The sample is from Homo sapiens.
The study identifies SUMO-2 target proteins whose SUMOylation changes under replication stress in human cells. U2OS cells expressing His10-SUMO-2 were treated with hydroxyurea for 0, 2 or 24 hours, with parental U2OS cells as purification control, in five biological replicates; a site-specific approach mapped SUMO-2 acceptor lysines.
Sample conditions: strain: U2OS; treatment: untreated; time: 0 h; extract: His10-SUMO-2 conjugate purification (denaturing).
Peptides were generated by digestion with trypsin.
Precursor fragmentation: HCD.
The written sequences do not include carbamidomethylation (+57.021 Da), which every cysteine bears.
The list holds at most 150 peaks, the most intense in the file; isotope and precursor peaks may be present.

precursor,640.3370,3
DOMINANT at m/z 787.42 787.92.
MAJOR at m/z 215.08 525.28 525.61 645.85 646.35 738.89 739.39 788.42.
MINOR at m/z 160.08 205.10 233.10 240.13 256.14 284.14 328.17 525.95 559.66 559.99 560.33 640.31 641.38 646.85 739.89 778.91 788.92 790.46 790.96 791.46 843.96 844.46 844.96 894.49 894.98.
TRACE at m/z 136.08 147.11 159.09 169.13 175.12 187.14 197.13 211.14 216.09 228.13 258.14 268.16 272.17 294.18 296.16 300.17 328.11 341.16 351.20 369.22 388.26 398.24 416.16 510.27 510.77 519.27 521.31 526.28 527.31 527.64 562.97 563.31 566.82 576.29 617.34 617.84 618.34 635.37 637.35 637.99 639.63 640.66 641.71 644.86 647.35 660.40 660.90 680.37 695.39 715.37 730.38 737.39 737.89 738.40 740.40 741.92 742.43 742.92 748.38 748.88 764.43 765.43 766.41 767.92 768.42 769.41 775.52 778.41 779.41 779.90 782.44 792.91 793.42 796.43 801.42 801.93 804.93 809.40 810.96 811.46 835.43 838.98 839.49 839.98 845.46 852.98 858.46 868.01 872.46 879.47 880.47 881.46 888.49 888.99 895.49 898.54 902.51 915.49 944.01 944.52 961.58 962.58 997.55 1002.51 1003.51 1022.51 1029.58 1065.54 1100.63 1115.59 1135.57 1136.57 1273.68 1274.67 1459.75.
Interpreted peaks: 175.12 y(1) +R, 576.29 y(4) +LQC, 510.27 y(8)^2, 566.82 y(9)^2 +L, 617.34 y(10)^2 +T, 645.85 y(11)^2 +G, 738.89 y(12)^2 +W, 787.42 y(13)^2 +P, 525.28 y(13)^3, 843.96 y(14)^2 +L, 562.97 y(14)^3, 894.49 y(15)^2 +T, 233.10 b(2) +MT, 715.37 y(5)-NH3, 915.49 y(7)-NH3, 1002.51 y(8)-NH3, 1273.68 y(11)-NH3, 1459.75 y(12)-NH3, 730.38 y(12)-NH3^2, 778.41 y(13)-H2O^2, 778.91 y(13)-NH3^2, 215.08 b(2)-H2O, 328.17 b(3)-H2O, 205.10 a(2), 211.14 int. LP, 256.14 int. PW-CO, 284.14 int. PW, 341.16 int. PWG, 159.09 immonium W, 216.09 b(2)-H2O isotope, 510.77 y(8)^2 isotope, 525.61 y(13)^3 isotope, 525.95 y(13)^3 2nd isotope, 526.28 y(13)^3 3rd isotope, 563.31 y(14)^3 isotope, 617.84 y(10)^2 isotope, 618.34 y(10)^2 2nd isotope, 646.35 y(11)^2 isotope, 646.85 y(11)^2 2nd isotope, 647.35 y(11)^2 3rd isotope, 739.39 y(12)^2 isotope, 739.89 y(12)^2 2nd isotope, 740.40 y(12)^2 3rd isotope, 779.41 y(13)-NH3^2 isotope, 787.92 y(13)^2 isotope, 788.42 y(13)^2 2nd isotope, 788.92 y(13)^2 3rd isotope, 844.46 y(14)^2 isotope, 844.96 y(14)^2 2nd isotope, 845.46 y(14)^2 3rd isotope, 894.98 y(15)^2 isotope, 895.49 y(15)^2 2nd isotope, 1274.67 y(11)-NH3 isotope
Interpretation: MTLPWGTLSSLRLQCR (firm, 99%)
Modified residues: only the fixed ones; Elemental formula: C83H139N25O23S2; Backbone bonds with an ion: 10 of 15; Protein: Lysine-specific demethylase 9 (RSBN1, Q5VWQ0); Protein positions: 506-521; Protein's organism: Homo sapiens; Precursor neutral mass: 1917.989 Da